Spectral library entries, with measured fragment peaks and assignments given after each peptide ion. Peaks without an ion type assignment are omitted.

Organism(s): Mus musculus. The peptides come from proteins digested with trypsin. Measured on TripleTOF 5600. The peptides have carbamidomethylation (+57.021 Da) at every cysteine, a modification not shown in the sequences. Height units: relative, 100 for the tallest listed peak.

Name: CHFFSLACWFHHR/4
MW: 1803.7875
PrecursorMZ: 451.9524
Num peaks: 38
110.073 65 Imm-H
120.083 60 Imm-F
133.044 9 a1
159.094 22 Imm-W
232.078 14 int. AC
247.132 5 int. HH-CO
270.102 7 a2
275.128 7 int. HH
295.159 14 y2-NH3
298.099 100 b2
312.180 42 y2
340.140 6 b5^2
418.158 6 int. ACW
422.195 8 int. FHH
427.161 9 b3-H2O
432.211 11 y3-NH3
445.167 62 b3
449.241 54 y3
471.215 4 int. WFH
494.188 5 int. CWF
564.244 18 a4
579.286 5 y4-NH3
592.244 18 b4
596.305 62 y4
607.304 6 y9^2
651.273 5 a5
661.255 37 b5-H2O
679.275 11 b5
765.356 6 y5-NH3
774.333 5 b6-H2O
782.387 10 y5
792.362 7 b6
925.407 7 y6-NH3
942.419 38 y6
1013.448 81 y7
1126.545 20 y8
1196.557 5 y9-NH3
1213.556 12 y9
How sure: 0.99

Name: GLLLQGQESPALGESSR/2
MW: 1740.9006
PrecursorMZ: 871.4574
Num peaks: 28
242.150 9 int. LQ
284.195 15 b3
349.186 22 y3
412.254 7 int. LLQG
478.231 6 y4
525.331 15 b5
535.247 12 y5
582.371 13 b6
648.326 19 y6
710.420 12 b7
816.424 100 y8
862.450 8 precursor-H2O^2
903.454 13 y9
908.468 9 b9-H2O
926.509 16 b9
1014.466 7 y10-H2O
1032.497 53 y10
1094.586 13 b11
1160.564 23 y11
1207.681 10 b12
1217.594 52 y12
1327.632 14 y13-H2O
1328.592 7 y13-NH3
1345.644 24 y13
1393.709 7 b14
1458.715 19 y14
1567.807 3 b16
1571.783 15 y15
How sure: 0.99

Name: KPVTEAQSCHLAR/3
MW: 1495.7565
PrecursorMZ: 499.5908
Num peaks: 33
110.069 6 Imm-H
175.116 3 y1
209.127 2 b2-NH3
226.156 2 b2
246.156 6 y2
298.175 6 int. PVT
302.135 3 int. TEA
307.213 3 b3-H2O
385.128 3 int. SCH
427.211 3 y7-H2O^2
479.277 3 y4-NH3
493.587 2 precursor-H2O^3
496.301 3 y4
536.250 2 y9^2
555.310 4 b5
626.360 3 b6
627.318 2 y11-H2O^2
656.322 5 y5
684.851 8 y12^2
726.329 2 y6-NH3
743.357 12 y6
823.432 2 b8-H2O
854.393 6 y7-NH3
871.422 8 y7
925.438 2 y8-NH3
942.451 8 y8
1071.518 7 y9
1155.510 2 y10-NH3
1172.543 8 y10
1271.609 8 y11
1350.634 3 y12-H2O
1368.668 6 y12
1496.764 100 precursor
How sure: 0.99

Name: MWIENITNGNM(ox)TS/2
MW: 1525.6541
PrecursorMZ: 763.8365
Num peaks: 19
290.131 40 a2
336.120 25 y3-H2O
354.136 23 y3
431.211 59 b3
525.194 28 y5
560.247 31 b4
639.246 25 y6
657.270 36 b5-NH3
674.293 37 b5
723.267 34 y7-NH3
740.292 100 y7
759.393 23 a6
787.370 56 b6
871.392 31 b7-NH3
888.439 44 b7
967.427 33 y9
985.463 22 b8-NH3
1320.587 33 b11
1421.625 40 b12
How sure: 0.99

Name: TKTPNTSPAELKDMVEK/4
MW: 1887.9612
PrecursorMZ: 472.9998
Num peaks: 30
129.101 43 y1-H2O
157.096 7 b3-H2O^2
230.150 21 b2
258.144 23 y2-H2O
276.155 20 y2
298.139 18 int. PAE
331.196 14 b3
356.684 9 b7-H2O^2
375.225 11 y3
387.213 16 y10^3
411.226 17 b4-NH3
414.224 8 b8^2
431.735 13 y7^2
506.262 13 y4
524.292 12 b5-H2O
525.268 7 b5-NH3
542.298 15 b5
603.277 8 y5-H2O
621.285 8 y5
643.331 8 b6
713.342 10 b7-NH3
731.367 9 y13^2
749.391 35 y6
862.487 11 y7
944.989 20 precursor^2
973.503 10 y8-H2O
991.508 10 y8
1062.556 35 y9
1159.615 100 y10
1246.632 20 y11
How sure: 0.99

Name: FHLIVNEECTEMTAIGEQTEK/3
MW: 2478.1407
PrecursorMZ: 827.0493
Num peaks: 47
258.150 3 y2-H2O
276.158 10 y2
285.136 10 b2
315.131 5 int. GEQ
377.211 13 y3
391.128 4 int. ECT
398.222 18 b3
487.252 5 y4-H2O
488.233 6 y4-NH3
505.266 10 y4
511.293 11 b4
554.280 7 y10^2
610.375 9 b5
634.320 11 y5
673.311 6 y6-H2O
674.317 7 y6-NH3
677.805 8 b11-H2O^2
691.322 100 y6
724.406 17 b6
802.858 15 b13^2
804.400 60 y7
821.062 12 precursor-H2O^3
821.365 15 precursor-NH3^3
829.367 21 b14-H2O^2
829.884 12 b14-NH3^2
853.464 10 b7
875.459 39 y8
886.394 6 b15-NH3^2
894.926 21 b15^2
923.440 12 b16^2
976.504 27 y9
982.505 6 b8
1032.452 4 y18-H2O^2
1089.501 5 y19-NH3^2
1102.522 6 b19^2
1107.529 29 y10
1142.521 13 b9
1236.569 9 y11
1243.588 7 b10
1354.587 5 b11-H2O
1372.626 24 b11
1497.672 3 y13
1503.644 6 b12
1586.693 19 b13-H2O
1658.703 13 b14-NH3
1675.729 37 b14
1788.800 33 b15
How sure: 0.99